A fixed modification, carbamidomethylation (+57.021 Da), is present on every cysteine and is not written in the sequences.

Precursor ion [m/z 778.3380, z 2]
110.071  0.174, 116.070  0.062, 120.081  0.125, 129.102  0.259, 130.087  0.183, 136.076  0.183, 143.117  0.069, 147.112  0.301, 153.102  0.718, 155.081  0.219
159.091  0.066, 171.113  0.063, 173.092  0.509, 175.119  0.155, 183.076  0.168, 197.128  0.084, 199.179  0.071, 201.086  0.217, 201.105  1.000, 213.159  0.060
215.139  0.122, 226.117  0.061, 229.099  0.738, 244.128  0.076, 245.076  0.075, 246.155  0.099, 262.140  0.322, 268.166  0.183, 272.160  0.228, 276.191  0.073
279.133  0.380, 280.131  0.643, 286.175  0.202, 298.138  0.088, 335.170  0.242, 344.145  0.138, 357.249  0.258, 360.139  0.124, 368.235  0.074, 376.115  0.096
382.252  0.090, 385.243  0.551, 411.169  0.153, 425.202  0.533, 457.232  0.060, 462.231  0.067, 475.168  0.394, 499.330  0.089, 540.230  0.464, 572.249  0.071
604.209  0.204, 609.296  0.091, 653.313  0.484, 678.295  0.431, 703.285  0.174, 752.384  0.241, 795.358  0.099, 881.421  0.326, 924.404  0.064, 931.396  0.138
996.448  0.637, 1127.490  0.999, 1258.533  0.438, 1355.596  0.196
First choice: EAPMMDEVLDYDK
Confidence: 99%
Elemental formula: C66H102N14O25S2
Calculated mass: 1554.6582 Da
Mass error: +2.1 ppm
Share of listed intensity explained: 67%
Backbone bonds with an ion: 11 of 12
Residues whose order the peaks leave open: E1-A2
Ion assignments:
110.071  0.174 = n/a, 116.070  0.062 = n/a, 120.081  0.125 = n/a, 129.102  0.259 = y1-H2O, 130.087  0.183 = y1-NH3, 136.076  0.183 = imm Y, 143.117  0.069 = n/a, 147.112  0.301 = y1, 153.102  0.718 = n/a, 155.081  0.219 = n/a
159.091  0.066 = n/a, 171.113  0.063 = n/a, 173.092  0.509 = a2, 175.119  0.155 = n/a, 183.076  0.168 = b2-H2O, 197.128  0.084 = n/a, 199.179  0.071 = n/a, 201.086  0.217 = b2, 201.105  1.000 = internal PM-CO, 213.159  0.060 = internal VL
215.139  0.122 = n/a, 226.117  0.061 = n/a, 229.099  0.738 = internal PM, 244.128  0.076 = y2-H2O, 245.076  0.075 = internal DE, 246.155  0.099 = n/a, 262.140  0.322 = y2, 268.166  0.183 = n/a, 272.160  0.228 = n/a, 276.191  0.073 = n/a
279.133  0.380 = n/a, 280.131  0.643 = b3-H2O, 286.175  0.202 = n/a, 298.138  0.088 = b3, 335.170  0.242 = n/a, 344.145  0.138 = internal DEV, 357.249  0.258 = n/a, 360.139  0.124 = internal PMM, 368.235  0.074 = n/a, 376.115  0.096 = internal MDE
382.252  0.090 = n/a, 385.243  0.551 = n/a, 411.169  0.153 = b4-H2O, 425.202  0.533 = y3, 457.232  0.060 = n/a, 462.231  0.067 = n/a, 475.168  0.394 = internal PMMD, 499.330  0.089 = n/a, 540.230  0.464 = y4, 572.249  0.071 = n/a
604.209  0.204 = internal PMMDE, 609.296  0.091 = n/a, 653.313  0.484 = y5, 678.295  0.431 = y11++, 703.285  0.174 = n/a, 752.384  0.241 = y6, 795.358  0.099 = n/a, 881.421  0.326 = y7, 924.404  0.064 = n/a, 931.396  0.138 = n/a
996.448  0.637 = y8, 1127.490  0.999 = y9, 1258.533  0.438 = y10, 1355.596  0.196 = y11

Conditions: The peptides come from proteins digested with trypsin. Note that the data were acquired on Q Exactive with HCD fragmentation.